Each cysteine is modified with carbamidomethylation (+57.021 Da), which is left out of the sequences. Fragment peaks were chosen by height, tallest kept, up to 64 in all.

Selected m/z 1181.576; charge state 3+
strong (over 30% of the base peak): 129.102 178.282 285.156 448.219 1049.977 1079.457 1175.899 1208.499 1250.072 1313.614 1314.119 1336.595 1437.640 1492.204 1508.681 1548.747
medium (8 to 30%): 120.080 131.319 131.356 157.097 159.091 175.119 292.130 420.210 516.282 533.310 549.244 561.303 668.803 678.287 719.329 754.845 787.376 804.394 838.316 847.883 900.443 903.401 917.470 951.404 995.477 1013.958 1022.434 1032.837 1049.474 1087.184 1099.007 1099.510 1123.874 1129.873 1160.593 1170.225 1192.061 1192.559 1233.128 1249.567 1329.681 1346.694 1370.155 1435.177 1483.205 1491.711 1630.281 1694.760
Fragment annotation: 120.080 = F immonium, 129.102 = a2, 157.097 = b2, 159.091 = W immonium, 175.119 = y1, 285.156 = b3, 292.130 = internal QY, 448.219 = b4, 533.310 = a5, 549.244 = y4, 561.303 = b5, 668.803 = y11^2+, 678.287 = y5, 719.329 = y12^2+, 754.845 = y13^2+, 804.394 = b7, 838.316 = y6, 847.883 = y14^2+, 900.443 = b8-17, 903.401 = y15-17^2+, 917.470 = b8, 951.404 = y7, 1013.958 = y17^2+, 1022.434 = y8, 1049.474 = y18^2+, 1049.977 = y18^2+ M+1, 1079.457 = y9, 1099.007 = y19^2+, 1099.510 = y19^2+ M+1, 1160.593 = b10, 1175.899 = parent-17^3+, 1192.061 = y21^2+, 1192.559 = y21^2+ M+1, 1208.499 = y10, 1249.567 = y22^2+, 1250.072 = y22^2+ M+1, 1313.614 = y23^2+, 1314.119 = y23^2+ M+1, 1336.595 = y11, 1346.694 = b12, 1370.155 = y24^2+, 1437.640 = y12, 1483.205 = y26-17^2+, 1491.711 = y26^2+, 1492.204 = y26^2+ M+1, 1508.681 = y13, 1694.760 = y14
What it could be:
  GVQYLNEIKDSVVAGFQWATKEGALCEENMR	99%
PTMs: only the fixed ones
Molecular formula: C154H240N42O50S2
Backbone bonds with an ion: 23 of 30
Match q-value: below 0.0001
From protein: Elongation factor 2 (Eef2, P58252)
Order taken from the database: G1-V2, N6-E7, S11-V12, G15-Q17, E28-M30

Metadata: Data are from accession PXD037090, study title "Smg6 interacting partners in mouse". This sample is of Mus musculus origin. Recorded for this sample: material: chromatoid body from testis; genotype: Smg6 germ-cell conditional knockout (Ngn3-Cre); extract: DDX4 immunoprecipitation (chromatoid body isolation). Protein digestion was performed with trypsin. The mass spectrometer used was LTQ Orbitrap Elite, with HCD as the fragmentation method.